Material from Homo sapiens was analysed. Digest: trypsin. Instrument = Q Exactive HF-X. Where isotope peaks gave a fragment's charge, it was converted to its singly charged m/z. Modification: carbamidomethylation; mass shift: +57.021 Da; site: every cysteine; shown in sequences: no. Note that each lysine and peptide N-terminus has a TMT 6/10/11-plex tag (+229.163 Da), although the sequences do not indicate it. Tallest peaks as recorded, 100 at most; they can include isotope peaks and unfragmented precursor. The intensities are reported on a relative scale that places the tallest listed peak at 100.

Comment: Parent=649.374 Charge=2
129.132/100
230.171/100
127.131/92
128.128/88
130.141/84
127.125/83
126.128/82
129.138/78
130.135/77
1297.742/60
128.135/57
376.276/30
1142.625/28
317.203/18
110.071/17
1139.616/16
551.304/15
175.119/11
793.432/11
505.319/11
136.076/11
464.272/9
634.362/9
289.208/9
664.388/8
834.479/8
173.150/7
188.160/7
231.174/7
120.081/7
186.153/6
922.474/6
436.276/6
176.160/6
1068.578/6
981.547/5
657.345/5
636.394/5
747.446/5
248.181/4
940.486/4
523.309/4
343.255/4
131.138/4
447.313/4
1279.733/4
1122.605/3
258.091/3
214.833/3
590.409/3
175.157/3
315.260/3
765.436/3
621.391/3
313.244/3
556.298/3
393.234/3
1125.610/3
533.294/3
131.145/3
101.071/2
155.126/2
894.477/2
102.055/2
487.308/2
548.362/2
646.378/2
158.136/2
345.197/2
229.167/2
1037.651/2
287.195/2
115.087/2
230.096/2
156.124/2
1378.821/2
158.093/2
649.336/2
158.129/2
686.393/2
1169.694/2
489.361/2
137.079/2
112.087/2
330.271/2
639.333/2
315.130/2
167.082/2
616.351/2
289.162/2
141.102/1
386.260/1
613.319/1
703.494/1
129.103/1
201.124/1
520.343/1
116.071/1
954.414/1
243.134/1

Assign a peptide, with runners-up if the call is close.
SFSLEEK
Est. probability: 99%
Lower-ranked matches: none close

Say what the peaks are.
{"376.28": "y1 +K", "505.32": "y2 +E", "634.36": "y3 +E", "747.45": "y4 +L", "834.48": "y5 +S", "981.55": "y6 +F", "317.20": "b1 +S", "464.27": "b2 +F", "551.30": "b3 +S", "664.39": "b4 +L", "793.43": "b5 +E", "922.47": "b6 +E", "487.31": "y2-H2O", "616.35": "y3-H2O", "533.29": "b3-H2O", "646.38": "b4-H2O", "289.21": "a1", "436.28": "a2", "523.31": "a3", "636.39": "a4", "765.44": "a5", "894.48": "a6", "1297.74": "precursor", "102.06": "E immonium", "120.08": "F immonium", "230.17": "cleaved tag", "126.13": "reporter ion", "127.13": "reporter ion", "127.13": "reporter ion", "128.13": "reporter ion", "128.14": "reporter ion", "129.13": "reporter ion", "129.14": "reporter ion", "130.14": "reporter ion", "130.14": "reporter ion", "131.14": "reporter ion", "131.15": "reporter ion", "231.17": "cleaved tag iso1"}